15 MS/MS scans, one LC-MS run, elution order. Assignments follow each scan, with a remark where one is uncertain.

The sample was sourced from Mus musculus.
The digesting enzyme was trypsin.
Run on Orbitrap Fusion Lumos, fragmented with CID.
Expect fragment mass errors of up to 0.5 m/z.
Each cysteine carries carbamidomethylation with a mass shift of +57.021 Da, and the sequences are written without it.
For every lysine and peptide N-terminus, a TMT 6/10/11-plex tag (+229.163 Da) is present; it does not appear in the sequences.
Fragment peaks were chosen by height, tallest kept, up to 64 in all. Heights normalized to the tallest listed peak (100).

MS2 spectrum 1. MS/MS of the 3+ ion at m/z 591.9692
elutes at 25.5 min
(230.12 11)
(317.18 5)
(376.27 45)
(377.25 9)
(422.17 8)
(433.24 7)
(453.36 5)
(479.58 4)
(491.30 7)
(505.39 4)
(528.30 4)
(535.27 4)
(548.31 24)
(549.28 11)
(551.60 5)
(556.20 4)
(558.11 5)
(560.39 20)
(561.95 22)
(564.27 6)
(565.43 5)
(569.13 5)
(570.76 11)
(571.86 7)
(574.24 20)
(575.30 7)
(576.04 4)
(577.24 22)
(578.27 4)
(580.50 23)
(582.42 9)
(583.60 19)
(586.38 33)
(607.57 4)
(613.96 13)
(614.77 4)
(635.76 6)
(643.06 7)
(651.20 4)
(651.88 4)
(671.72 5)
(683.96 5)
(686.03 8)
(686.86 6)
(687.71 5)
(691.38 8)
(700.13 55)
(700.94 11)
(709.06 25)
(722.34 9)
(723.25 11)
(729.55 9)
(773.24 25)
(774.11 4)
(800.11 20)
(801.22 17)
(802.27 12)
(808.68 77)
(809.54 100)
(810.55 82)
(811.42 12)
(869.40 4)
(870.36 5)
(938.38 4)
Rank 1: SSTGCFSNRGDK [95%]
Formula: C67[13C]8H122N20[15N]2O25S; Calculated mass: 1772.8881 Da; Precursor mass error: -1.3 ppm; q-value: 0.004; Organism: Mus musculus
Ion assignments: 376.27 y1+ | 491.30 y2+ | 548.31 y3+ | 453.36 y6++ | 686.03 y10++ | 729.55 y11++ | 317.18 b1+ | 505.39 b3+ | 722.34 b5+ | 869.40 b6+ | 613.96 b9++ | 700.13 b11++ | 938.38 b7-H2O+ | 586.38 prec-H2O+++ | 377.25 y1+ isotope | 549.28 y3+ isotope

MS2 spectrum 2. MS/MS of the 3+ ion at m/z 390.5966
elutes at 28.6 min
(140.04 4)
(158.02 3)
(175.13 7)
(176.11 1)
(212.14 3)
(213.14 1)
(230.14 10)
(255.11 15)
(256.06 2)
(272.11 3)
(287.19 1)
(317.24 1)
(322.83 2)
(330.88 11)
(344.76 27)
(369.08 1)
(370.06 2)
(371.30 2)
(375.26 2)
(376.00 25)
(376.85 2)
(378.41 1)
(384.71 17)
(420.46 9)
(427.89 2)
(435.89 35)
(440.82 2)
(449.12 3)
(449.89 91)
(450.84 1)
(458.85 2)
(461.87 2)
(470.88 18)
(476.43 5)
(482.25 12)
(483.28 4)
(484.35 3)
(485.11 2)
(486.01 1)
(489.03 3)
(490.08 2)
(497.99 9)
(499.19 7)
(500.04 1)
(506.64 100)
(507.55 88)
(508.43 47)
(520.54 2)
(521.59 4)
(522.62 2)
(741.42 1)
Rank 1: unassigned

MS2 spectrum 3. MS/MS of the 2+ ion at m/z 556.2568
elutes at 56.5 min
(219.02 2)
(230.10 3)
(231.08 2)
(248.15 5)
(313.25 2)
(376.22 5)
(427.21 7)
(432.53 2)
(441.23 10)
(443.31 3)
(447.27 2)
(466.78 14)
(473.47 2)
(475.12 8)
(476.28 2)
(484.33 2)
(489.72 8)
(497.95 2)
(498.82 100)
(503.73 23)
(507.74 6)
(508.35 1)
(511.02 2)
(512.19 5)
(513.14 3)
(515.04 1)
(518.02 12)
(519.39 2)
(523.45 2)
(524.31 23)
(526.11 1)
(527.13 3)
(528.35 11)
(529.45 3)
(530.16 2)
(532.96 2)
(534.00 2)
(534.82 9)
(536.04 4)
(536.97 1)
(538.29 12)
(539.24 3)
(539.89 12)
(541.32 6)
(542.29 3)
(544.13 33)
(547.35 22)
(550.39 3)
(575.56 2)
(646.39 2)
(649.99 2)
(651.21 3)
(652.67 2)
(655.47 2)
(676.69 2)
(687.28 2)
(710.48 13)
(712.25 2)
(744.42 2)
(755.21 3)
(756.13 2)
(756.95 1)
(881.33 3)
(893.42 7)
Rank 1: FYM[Oxidation]GHDP [35%] / something else [65%]
Ion assignments: 881.33 b5+ | 441.23 b5++ | 498.82 b6++ | 512.19 a2+ | 547.35 prec-H2O++

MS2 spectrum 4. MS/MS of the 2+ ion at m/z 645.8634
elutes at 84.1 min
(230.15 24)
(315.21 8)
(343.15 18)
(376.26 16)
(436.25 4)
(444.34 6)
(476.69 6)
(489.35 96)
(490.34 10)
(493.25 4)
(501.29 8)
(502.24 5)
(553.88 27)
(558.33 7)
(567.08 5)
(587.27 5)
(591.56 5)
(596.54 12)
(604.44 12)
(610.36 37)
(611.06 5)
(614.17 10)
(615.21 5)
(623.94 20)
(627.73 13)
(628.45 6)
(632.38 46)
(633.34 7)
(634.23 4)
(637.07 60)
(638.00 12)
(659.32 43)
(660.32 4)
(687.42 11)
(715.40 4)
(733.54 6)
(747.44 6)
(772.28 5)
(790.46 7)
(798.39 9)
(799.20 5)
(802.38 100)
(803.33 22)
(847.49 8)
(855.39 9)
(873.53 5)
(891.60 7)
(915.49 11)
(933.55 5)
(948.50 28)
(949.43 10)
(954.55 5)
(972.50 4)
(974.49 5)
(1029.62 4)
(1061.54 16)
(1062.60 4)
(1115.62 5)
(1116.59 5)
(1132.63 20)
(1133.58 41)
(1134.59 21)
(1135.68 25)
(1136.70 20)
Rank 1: SNLDITVGSR [98%]
Formula: C51[13C]4H96N15[15N]O19; Calculated mass: 1289.7142 Da; Precursor mass error: -1.5 ppm; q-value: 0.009; Organism: Mus musculus
Ion assignments: 632.38 y6+ | 747.44 y7+ | 974.49 y9+ | 659.32 b4+ | 772.28 b5+ | 873.53 b6+ | 972.50 b7+ | 1029.62 b8+ | 1116.59 b9+ | 501.29 y5-H2O+ | 855.39 b6-H2O+ | 954.55 b7-H2O+ | 637.07 prec-H2O++ | 633.34 y6+ isotope | 660.32 b4+ isotope

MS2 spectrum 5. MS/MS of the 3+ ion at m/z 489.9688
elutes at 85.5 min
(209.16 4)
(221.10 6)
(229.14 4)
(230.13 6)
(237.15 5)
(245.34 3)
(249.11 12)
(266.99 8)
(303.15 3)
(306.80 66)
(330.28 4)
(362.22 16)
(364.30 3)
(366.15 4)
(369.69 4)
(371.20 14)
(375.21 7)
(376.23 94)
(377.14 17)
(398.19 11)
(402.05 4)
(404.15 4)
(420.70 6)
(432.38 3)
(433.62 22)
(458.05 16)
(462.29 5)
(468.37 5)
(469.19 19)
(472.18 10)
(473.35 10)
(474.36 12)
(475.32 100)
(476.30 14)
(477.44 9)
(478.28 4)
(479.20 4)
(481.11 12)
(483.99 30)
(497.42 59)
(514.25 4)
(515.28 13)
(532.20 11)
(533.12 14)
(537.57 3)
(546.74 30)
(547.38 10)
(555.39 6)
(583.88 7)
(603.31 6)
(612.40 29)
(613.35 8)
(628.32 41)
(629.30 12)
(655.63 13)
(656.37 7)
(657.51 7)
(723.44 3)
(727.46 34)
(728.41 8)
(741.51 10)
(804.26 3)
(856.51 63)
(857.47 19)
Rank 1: EGVLVEHVK [95%]
Formula: C61[13C]8H116N14[15N]2O18; Calculated mass: 1466.8863 Da; Precursor mass error: -1.1 ppm; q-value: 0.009; Organism: Mus musculus
Ion assignments: 376.23 y1+ | 475.32 y2+ | 612.40 y3+ | 306.80 y3++ | 741.51 y4+ | 371.20 y4++ | 420.70 y5++ | 555.39 y8++ | 515.28 b3+ | 628.32 b4+ | 727.46 b5+ | 364.30 b5++ | 856.51 b6+ | 497.42 b7++ | 546.74 b8++ | 723.44 y4-H2O+ | 362.22 y4-H2O++ | 398.19 b2-H2O+ | 483.99 prec-H2O+++ | 377.14 y1+ isotope | 476.30 y2+ isotope | 613.35 y3+ isotope | 629.30 b4+ isotope | 728.41 b5+ isotope | 857.47 b6+ isotope

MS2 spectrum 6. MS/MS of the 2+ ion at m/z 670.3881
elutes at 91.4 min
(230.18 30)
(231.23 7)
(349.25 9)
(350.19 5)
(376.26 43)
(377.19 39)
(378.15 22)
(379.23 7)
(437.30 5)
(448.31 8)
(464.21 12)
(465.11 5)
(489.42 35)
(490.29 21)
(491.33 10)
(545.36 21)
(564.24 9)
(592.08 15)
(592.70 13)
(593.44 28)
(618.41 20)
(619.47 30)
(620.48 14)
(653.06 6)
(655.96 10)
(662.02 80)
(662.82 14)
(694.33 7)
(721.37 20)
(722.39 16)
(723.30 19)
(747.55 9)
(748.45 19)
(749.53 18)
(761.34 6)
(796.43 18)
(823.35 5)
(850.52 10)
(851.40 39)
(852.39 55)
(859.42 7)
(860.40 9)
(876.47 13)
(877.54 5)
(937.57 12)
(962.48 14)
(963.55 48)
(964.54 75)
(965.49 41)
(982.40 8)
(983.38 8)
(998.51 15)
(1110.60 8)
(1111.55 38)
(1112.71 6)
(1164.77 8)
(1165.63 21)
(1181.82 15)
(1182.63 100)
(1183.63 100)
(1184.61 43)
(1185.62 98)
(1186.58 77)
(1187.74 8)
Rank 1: M[Oxidation]LETMIK [90%]
Formula: C53[13C]8H108N10[15N]2O16S2; Calculated mass: 1338.7657 Da; Precursor mass error: -3.0 ppm; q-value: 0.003; Organism: Mus musculus
Ion assignments: 376.26 y1+ | 489.42 y2+ | 721.37 y4+ | 850.52 y5+ | 963.55 y6+ | 490.29 b2+ | 851.40 b5+ | 964.54 b6+ | 349.25 a1+ | 823.35 a5+ | 965.49 b6+ isotope

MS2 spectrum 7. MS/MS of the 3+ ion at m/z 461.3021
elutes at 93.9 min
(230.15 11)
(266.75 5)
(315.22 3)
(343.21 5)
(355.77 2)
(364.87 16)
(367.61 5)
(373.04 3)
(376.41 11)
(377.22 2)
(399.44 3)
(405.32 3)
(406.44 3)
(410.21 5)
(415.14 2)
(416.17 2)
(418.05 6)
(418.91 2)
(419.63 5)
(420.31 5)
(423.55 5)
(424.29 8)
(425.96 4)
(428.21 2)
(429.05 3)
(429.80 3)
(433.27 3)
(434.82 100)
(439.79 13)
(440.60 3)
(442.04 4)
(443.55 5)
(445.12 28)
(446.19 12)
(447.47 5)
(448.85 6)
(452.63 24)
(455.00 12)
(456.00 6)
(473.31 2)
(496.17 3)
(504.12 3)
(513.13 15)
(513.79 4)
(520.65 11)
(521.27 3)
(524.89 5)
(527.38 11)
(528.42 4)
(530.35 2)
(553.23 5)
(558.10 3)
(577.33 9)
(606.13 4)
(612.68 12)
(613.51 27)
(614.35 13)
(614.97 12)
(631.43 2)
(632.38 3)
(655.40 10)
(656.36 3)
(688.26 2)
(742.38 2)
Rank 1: no confident match

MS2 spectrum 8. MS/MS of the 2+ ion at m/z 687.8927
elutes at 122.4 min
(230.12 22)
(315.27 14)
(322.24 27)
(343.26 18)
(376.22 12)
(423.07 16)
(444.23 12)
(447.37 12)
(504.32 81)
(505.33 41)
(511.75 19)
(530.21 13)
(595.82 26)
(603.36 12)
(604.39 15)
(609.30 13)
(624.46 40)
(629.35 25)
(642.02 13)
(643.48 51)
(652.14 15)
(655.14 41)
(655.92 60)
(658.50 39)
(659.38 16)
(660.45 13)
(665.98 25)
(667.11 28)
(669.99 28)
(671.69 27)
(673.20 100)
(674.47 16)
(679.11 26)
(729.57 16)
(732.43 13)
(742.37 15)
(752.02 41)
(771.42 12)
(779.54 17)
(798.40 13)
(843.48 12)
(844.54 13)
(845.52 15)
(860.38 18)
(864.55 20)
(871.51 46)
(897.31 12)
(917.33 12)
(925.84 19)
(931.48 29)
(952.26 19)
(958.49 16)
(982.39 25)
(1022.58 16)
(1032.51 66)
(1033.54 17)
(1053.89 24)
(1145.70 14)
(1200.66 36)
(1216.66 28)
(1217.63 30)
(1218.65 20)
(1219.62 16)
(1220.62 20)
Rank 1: ITGQLESLER [90%]
Formula: C56[13C]4H104N15[15N]O20; Calculated mass: 1373.7717 Da; Precursor mass error: -0.6 ppm; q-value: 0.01; Organism: Mus musculus
Ion assignments: 504.32 y4+ | 931.48 y8+ | 1032.51 y9+ | 343.26 b1+ | 444.23 b2+ | 629.35 b4+ | 742.37 b5+ | 871.51 b6+ | 958.49 b7+ | 1200.66 b9+ | 315.27 a1+ | 843.48 a6+ | 679.11 prec-H2O++ | 1033.54 y9+ isotope

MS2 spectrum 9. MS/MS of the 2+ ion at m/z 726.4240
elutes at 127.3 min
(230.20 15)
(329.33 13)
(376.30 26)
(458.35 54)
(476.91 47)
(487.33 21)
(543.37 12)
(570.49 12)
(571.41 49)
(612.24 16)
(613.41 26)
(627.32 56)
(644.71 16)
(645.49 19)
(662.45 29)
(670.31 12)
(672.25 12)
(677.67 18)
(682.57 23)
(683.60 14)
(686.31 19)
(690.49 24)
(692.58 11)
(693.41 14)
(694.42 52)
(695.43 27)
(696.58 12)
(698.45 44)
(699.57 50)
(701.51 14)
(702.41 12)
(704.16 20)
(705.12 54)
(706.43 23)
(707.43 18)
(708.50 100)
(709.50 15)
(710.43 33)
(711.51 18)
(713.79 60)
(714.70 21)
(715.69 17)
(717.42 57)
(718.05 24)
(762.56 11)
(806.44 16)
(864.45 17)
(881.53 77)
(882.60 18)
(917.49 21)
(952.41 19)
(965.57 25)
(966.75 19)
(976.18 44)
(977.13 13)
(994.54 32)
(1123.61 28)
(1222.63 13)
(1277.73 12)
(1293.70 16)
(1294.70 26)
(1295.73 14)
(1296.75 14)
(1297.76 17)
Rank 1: VELPPAELAQR [70%] / something else [30%]
Ion assignments: 487.33 y4+ | 881.53 y8+ | 994.54 y9+ | 1123.61 y10+ | 329.33 b1+ | 458.35 b2+ | 571.41 b3+ | 965.57 b7+ | 1277.73 b10+ | 864.45 y8-NH3+ | 543.37 a3+ | 717.42 prec-H2O++ | 882.60 y8+ isotope | 966.75 b7+ isotope

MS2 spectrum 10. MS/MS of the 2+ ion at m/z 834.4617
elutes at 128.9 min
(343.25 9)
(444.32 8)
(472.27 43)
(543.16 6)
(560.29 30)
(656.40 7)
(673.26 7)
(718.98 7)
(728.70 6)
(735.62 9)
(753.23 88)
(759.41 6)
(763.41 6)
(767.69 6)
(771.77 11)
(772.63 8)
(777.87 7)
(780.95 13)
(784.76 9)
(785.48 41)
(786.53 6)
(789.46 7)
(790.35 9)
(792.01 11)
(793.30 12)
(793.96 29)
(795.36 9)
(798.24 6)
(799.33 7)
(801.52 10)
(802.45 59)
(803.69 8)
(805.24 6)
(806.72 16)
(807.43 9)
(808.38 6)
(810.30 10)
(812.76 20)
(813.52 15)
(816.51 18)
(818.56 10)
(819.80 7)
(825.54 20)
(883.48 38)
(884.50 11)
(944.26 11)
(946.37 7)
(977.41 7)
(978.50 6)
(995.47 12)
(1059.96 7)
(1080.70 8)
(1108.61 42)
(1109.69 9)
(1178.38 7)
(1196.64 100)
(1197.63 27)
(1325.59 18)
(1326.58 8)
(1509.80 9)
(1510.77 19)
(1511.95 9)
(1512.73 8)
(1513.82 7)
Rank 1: LEPSEPLLPGGSSR [90%]
Formula: C70[13C]4H123N18[15N]O24; Calculated mass: 1666.9093 Da; Precursor mass error: -0.3 ppm; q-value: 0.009; Organism: Mus musculus
Ion assignments: 560.29 y6+ | 673.26 y7+ | 883.48 y9+ | 1196.64 y12+ | 1325.59 y13+ | 343.25 b1+ | 472.27 b2+ | 656.40 b4+ | 785.48 b5+ | 1108.61 b8+ | 543.16 y6-NH3+ | 977.41 b7-H2O+ | 444.32 a2+ | 1080.70 a8+ | 995.47 b7+ or y10-NH3+ | 825.54 prec-H2O++ | 884.50 y9+ isotope | 1109.69 b8+ isotope | 1197.63 y12+ isotope | 1326.58 y13+ isotope

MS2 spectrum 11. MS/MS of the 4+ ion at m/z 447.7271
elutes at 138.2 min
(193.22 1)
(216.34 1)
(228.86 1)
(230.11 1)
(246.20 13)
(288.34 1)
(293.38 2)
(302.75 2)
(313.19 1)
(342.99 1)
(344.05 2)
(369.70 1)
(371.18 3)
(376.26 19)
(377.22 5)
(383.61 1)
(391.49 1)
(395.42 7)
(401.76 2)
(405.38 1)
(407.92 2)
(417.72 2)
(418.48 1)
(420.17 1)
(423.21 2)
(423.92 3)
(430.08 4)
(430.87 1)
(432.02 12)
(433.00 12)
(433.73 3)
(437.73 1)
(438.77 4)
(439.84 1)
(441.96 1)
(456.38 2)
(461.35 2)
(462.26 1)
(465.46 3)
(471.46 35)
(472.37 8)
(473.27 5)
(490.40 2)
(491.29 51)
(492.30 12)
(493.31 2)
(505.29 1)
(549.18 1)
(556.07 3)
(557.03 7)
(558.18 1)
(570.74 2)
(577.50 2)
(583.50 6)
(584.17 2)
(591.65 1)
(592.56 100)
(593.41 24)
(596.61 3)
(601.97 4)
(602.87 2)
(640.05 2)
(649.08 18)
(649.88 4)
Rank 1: unknown

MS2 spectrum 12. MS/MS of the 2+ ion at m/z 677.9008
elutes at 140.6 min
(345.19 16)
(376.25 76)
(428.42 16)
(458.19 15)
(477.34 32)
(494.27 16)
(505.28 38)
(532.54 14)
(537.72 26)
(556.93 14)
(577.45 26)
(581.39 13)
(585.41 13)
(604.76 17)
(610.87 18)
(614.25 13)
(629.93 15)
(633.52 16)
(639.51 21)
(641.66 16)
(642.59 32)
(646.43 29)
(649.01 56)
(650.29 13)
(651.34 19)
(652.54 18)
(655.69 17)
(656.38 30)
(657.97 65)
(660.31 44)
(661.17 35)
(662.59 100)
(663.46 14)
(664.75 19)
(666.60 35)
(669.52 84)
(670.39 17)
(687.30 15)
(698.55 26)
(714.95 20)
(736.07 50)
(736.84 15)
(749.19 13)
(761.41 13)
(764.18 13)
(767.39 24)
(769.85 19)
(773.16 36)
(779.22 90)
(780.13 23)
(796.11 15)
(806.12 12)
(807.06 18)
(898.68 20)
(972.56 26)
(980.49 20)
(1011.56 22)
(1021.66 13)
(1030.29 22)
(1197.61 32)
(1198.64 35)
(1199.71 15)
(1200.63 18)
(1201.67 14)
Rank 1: none found

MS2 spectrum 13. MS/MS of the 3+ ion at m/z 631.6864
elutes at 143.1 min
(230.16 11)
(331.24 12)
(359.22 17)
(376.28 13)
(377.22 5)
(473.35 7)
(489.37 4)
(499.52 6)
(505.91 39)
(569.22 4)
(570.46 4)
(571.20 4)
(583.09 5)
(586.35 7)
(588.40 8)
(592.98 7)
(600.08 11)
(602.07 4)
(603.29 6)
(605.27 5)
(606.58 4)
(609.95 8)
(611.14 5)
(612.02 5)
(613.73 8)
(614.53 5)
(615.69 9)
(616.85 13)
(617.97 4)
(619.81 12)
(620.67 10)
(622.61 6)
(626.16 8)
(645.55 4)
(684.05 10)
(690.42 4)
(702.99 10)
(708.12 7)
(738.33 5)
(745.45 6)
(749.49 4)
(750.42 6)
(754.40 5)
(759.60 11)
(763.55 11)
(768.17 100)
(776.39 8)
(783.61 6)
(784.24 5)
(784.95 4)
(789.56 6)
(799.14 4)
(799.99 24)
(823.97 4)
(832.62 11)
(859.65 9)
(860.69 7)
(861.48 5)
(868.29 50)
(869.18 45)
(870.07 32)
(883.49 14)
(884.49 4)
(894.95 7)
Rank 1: unassigned

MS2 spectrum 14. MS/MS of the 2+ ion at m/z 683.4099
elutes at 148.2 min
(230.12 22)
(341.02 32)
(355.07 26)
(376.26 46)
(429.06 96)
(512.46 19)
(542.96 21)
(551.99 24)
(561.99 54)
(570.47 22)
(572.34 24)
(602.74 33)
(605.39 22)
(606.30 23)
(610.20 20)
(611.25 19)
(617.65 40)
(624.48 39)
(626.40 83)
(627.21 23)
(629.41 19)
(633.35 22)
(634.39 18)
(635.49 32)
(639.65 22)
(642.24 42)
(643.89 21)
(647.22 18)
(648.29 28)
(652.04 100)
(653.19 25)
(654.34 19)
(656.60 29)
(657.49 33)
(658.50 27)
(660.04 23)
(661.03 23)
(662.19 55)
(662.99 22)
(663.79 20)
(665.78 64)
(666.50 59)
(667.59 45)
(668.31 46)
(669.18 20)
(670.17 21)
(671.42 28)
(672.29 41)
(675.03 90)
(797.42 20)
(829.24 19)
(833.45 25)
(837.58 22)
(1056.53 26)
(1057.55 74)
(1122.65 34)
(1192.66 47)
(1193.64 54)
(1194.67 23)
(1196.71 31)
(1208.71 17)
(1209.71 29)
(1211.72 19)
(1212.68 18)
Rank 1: no peptide assigned

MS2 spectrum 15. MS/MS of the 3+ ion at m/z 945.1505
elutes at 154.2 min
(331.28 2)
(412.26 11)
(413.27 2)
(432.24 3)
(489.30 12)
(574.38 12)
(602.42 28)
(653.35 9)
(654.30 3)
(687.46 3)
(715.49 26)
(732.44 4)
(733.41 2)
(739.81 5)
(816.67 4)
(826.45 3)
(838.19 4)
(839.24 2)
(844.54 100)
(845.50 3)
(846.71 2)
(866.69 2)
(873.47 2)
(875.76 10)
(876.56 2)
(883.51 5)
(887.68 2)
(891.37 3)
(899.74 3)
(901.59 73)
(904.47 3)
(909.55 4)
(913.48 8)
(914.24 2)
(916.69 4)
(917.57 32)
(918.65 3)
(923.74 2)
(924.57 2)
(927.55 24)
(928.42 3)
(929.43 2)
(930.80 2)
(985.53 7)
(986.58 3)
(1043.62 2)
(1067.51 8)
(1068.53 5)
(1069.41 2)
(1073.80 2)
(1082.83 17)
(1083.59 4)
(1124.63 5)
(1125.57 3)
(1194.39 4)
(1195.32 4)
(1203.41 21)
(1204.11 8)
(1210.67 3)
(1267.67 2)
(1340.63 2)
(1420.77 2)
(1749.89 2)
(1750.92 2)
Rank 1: no peptide assigned